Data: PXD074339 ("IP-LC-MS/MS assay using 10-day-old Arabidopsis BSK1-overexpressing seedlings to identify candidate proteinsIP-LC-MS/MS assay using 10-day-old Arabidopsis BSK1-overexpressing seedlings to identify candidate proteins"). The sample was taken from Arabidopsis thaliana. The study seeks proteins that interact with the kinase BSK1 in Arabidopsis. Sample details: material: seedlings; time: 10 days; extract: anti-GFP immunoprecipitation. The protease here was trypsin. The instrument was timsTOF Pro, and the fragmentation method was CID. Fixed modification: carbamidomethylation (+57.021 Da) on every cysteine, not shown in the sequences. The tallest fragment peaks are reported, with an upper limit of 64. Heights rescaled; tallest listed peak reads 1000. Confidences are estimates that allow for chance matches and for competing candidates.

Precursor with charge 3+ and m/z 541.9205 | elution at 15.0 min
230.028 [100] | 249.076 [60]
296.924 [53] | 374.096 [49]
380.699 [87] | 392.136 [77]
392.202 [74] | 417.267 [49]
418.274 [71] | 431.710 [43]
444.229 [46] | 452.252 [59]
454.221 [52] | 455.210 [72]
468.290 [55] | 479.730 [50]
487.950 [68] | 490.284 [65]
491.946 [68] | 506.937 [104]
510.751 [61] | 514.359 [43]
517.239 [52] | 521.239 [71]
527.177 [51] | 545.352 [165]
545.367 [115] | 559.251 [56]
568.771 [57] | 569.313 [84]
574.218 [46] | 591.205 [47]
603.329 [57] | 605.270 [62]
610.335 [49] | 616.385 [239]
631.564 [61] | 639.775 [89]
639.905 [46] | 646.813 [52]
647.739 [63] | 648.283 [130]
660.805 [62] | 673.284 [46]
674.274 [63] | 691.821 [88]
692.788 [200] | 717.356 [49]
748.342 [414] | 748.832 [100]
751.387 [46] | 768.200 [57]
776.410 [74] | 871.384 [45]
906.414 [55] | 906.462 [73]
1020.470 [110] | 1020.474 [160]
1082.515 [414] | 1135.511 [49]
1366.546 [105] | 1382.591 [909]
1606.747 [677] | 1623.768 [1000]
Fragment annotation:
545.352	y4
616.385	y5 +A
776.410	y6 +C
1020.474	y8 +DE
510.751	y8²⁺
1135.511	y9 +D
648.283	y10²⁺ +C
1382.591	y11 +S
748.342	y12²⁺ +L
660.805	b11²⁺
444.229	y7-H2O²⁺
559.251	y9-H2O²⁺
639.775	y10-NH3²⁺
1623.768	parent
First choice: KLSCDDECAKLER
Confidence in the match: 99%
Next best: none
Modifications: only the fixed ones; Formula: C64H110N20O25S2; Calculated monoisotopic mass: 1622.7392 Da; Precursor mass error: +0.3 ppm; Share of listed intensity explained: 44%; Bond coverage: 9 of 12